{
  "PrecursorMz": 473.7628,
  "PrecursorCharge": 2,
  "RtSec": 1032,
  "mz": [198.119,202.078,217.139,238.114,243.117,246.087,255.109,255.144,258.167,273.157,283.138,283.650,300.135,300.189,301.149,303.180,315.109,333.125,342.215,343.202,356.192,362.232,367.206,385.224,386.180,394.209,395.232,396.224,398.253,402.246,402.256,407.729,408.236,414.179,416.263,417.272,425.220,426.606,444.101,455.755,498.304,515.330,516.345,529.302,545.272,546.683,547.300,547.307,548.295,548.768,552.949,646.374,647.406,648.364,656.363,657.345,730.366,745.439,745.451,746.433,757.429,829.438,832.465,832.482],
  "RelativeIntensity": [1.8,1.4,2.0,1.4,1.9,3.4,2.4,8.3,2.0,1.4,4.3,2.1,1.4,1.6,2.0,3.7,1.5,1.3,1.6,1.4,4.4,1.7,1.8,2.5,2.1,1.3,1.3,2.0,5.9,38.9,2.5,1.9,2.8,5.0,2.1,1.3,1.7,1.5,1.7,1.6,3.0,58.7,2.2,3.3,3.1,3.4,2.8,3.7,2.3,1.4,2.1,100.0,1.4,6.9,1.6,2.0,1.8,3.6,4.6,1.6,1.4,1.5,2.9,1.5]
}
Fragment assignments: 646.37 -> y5, 515.33 -> y4, 402.25 -> y3, 398.25 -> internal IQR, 414.18 -> b5-18, 283.14 -> b4-18, 745.44 -> y6, 545.27 -> b6, 498.30 -> y4-17, 832.47 -> y7, 385.22 -> y3-17, 301.15 -> b4, 258.17 -> y4^2, 407.73 -> y7-18^2, 829.44 -> b8, 273.16 -> a4
Rank 1: GGSVMIQRV, firm, 99%
Elemental formula: C39H71N13O12S
Calculated mass: 945.5066 Da
Error: +4.7 ppm
Share of listed intensity explained: 68%
Cleavages seen: 6 of 8
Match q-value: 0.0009
Precursor neutral mass: 945.511 Da
Stretches of unproven order: Q7-R8

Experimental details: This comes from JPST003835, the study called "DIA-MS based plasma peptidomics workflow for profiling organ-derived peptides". Organism(s): Mus musculus. Experimental condition: material: plasma; extract: endogenous peptide extract. A protease was not used on the sample before the peptides were measured. Note that the instrument was timsTOF HT.